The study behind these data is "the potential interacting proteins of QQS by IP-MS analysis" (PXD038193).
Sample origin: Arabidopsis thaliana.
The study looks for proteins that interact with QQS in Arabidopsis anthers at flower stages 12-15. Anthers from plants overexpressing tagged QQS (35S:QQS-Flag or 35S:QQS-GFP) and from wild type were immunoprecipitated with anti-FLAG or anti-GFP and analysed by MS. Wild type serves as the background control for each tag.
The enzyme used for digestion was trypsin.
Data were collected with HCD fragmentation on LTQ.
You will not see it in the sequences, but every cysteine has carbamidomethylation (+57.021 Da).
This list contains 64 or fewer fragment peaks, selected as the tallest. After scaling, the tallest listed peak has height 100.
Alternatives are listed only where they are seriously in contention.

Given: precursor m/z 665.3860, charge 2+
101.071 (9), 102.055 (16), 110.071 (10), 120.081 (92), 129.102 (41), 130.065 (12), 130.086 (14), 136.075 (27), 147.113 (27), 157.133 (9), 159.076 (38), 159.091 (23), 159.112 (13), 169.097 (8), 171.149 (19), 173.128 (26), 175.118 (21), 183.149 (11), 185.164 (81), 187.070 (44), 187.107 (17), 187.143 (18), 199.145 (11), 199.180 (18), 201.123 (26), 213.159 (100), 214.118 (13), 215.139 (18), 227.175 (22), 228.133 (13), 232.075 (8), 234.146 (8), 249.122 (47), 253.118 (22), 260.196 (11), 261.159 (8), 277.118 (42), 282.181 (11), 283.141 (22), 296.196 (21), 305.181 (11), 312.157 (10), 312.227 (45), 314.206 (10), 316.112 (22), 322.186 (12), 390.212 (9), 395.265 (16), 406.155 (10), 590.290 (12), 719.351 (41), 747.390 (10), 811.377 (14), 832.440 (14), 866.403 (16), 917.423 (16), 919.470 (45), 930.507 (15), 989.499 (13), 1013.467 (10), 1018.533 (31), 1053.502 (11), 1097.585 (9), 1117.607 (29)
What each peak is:
b2	213.16
a2	185.16
b3	312.23
y9	919.47
y7	719.35
y1-H2O	129.10
y10	1018.53
y11	1117.61
y1	147.11
Imm-E	102.06
y8	832.44
y1-NH3	130.09
y3	305.18
y2	234.15
Potential peptides:
1. VIVVSIGEDIASK (near certain)
Mods: none
Elemental formula: C59H104N14O20
Calculated monoisotopic mass: 1328.7551 Da
Mass error: +1.7 ppm
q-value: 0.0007